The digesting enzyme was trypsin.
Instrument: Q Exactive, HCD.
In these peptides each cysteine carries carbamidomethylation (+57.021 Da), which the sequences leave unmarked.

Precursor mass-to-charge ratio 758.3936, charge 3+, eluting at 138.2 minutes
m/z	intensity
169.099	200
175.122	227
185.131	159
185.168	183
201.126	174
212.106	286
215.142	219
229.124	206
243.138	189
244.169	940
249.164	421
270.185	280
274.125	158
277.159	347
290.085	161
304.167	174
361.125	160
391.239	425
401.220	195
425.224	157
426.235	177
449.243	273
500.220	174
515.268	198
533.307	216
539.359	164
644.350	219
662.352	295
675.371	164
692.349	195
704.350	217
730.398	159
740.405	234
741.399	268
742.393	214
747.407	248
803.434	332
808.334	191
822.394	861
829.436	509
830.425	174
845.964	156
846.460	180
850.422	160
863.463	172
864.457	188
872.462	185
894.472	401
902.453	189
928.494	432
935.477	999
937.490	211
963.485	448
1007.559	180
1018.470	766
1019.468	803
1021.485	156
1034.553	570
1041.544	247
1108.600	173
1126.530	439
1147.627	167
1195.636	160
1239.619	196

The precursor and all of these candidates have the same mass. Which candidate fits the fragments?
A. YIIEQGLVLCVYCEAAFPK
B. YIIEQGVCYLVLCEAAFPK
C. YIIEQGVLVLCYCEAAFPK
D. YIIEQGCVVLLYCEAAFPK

YIIEQGVCYLVLCEAAFPK (B). b and y ions matched in the spectrum: 7 for A, 13 for B, 8 for C and 7 for D.

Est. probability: 99%
What each peak is:
- 244.169: y2
- 249.164: a2
- 277.159: b2
- 391.239: y3
- 533.307: y5
- 644.350: y6-H2O
- 662.352: y6
- 704.350: b6
- 803.434: b7
- 822.394: y7
- 935.477: y8
- 963.485: b8
- 1034.553: y9
- 1126.530: b9
- 1147.627: y10
- 1239.619: b10